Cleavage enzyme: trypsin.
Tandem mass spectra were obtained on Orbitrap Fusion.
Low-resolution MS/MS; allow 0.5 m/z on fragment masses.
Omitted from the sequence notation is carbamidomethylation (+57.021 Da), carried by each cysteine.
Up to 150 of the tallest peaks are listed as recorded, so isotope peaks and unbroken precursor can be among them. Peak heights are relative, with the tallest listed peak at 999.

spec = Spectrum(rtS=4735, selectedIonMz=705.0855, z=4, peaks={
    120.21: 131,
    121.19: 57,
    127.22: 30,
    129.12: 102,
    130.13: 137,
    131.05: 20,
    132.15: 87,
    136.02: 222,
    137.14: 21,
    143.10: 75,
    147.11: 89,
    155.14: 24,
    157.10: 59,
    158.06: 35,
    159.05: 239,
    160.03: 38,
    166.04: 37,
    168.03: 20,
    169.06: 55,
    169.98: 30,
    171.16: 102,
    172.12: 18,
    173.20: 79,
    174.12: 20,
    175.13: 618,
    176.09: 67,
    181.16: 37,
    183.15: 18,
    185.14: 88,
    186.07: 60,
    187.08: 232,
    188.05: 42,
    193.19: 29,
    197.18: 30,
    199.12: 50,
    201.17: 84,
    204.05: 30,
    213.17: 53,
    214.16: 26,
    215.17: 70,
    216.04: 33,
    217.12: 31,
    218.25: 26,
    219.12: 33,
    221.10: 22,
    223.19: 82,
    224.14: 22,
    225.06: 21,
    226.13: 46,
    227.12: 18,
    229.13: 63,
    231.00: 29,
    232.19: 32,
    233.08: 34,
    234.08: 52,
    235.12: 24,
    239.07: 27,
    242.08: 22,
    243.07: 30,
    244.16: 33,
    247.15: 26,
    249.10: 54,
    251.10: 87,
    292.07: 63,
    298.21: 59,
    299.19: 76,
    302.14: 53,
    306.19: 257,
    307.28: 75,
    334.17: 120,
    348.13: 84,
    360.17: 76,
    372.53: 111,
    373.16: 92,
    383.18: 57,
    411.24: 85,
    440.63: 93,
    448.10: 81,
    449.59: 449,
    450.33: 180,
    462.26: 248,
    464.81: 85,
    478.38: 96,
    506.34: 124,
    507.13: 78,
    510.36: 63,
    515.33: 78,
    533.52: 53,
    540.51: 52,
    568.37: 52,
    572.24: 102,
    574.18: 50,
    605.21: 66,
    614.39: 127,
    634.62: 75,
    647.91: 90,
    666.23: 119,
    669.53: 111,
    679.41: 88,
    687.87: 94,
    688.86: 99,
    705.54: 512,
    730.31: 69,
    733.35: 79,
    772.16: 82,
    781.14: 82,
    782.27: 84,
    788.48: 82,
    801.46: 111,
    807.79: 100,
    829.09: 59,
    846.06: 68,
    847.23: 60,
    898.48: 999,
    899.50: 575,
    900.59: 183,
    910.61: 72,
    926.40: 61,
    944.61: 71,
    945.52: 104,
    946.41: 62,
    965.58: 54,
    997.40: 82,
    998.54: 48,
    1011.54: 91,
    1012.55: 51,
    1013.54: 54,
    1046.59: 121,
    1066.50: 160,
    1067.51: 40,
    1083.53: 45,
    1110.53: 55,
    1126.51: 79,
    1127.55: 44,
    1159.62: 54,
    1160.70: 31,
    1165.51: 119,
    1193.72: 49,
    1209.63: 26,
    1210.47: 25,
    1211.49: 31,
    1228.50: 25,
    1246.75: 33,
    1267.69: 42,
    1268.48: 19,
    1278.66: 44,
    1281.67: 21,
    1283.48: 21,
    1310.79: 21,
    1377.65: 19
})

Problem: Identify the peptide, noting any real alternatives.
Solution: FWGDENRPAWAETM(ox)VIPGHEFVGR - 0.99

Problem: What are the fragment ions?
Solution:
y1: 175.13
y2: 232.19
y4: 478.38
y7: 801.46
y8: 898.48
y8²⁺: 449.59
y9: 1011.54
y10: 1110.53
b2: 334.17
b12²⁺: 730.31
b13²⁺: 781.14
y2-NH3: 215.17
b3-H2O: 373.16
a2: 306.19
y9²⁺ or b4: 506.34
imm. W: 159.05
y8 M+1: 899.50
y9 M+1: 1012.55

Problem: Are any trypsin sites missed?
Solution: Missed sites: 0.

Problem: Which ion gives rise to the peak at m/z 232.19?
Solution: At m/z 232.19: y2, corresponding to the last 2 residues (GR), charge 1+.